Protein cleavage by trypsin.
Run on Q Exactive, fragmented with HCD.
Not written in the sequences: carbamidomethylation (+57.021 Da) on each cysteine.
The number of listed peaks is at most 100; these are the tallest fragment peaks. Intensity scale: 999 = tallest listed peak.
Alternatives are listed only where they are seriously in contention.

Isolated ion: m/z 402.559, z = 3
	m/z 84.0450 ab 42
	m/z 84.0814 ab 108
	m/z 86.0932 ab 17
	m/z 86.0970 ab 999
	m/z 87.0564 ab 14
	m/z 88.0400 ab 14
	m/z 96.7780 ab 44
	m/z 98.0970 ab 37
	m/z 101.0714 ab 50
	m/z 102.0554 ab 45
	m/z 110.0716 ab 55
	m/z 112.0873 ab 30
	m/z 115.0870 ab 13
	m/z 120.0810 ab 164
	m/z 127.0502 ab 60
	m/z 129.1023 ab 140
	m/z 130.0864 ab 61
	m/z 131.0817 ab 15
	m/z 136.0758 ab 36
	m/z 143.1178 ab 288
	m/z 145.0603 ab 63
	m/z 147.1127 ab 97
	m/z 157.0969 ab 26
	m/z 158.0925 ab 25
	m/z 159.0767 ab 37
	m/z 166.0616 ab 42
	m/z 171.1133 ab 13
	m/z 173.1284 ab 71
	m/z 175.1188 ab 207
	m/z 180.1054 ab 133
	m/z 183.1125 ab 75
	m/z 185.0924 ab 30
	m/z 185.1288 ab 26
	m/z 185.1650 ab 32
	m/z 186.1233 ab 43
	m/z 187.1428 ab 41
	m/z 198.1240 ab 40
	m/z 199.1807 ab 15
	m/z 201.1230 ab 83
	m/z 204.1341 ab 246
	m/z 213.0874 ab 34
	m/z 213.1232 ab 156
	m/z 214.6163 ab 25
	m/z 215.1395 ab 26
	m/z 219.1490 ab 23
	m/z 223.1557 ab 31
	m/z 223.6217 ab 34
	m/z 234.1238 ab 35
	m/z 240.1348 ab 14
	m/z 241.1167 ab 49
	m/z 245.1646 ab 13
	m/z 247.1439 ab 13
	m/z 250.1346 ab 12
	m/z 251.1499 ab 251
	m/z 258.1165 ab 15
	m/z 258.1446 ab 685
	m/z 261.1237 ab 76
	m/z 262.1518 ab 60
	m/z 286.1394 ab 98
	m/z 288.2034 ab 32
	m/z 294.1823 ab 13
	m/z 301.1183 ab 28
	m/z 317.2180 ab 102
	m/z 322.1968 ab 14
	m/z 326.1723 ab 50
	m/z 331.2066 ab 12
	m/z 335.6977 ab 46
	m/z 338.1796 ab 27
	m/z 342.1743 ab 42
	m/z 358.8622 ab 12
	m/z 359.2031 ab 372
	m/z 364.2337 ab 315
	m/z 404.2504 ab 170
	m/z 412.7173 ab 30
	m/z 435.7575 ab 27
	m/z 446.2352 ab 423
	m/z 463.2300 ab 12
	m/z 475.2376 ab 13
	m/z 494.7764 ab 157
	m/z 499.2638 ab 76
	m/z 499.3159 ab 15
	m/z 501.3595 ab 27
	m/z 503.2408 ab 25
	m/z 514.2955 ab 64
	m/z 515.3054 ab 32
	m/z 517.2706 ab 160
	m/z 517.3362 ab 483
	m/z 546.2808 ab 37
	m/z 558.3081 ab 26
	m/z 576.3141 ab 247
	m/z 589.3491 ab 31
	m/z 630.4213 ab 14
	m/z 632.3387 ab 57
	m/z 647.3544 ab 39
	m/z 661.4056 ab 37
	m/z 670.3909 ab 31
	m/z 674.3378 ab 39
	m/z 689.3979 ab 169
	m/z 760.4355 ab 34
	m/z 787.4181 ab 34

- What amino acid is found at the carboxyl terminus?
  Arginine [R].

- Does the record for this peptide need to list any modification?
  No, nothing to report.

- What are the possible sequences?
  IHLPDLASPSR
Estimated confidence: 99%

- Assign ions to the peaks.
  86.0970,immonium L/I
88.0400,immonium D
110.0716,immonium H
112.0873,immonium R-17
131.0817,AS-28 internal
157.0969,SP-28 internal
158.0925,y1-17
159.0767,AS internal
175.1188,y1
180.1054,y3(2+)
185.0924,SP internal
185.1288,LA internal
213.0874,PD internal
214.6163,y4-18(2+)
223.1557,a2
223.6217,y4(2+)
250.1346,y5-18(2+)
251.1499,b2
262.1518,y2
326.1723,LPD internal
342.1743,y3-17
359.2031,y3
364.2337,b3
412.7173,y8-18(2+)
446.2352,y4
463.2300,HLPD internal
499.2638,y5-18
517.2706,y5
558.3081,b5-18
576.3141,b5
661.4056,a6
689.3979,b6
760.4355,b7

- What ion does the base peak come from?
  The m/z 86.0970 peak is immonium L/I, meaning the immonium ion of leucine or isoleucine.

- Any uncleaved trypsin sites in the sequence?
  None present.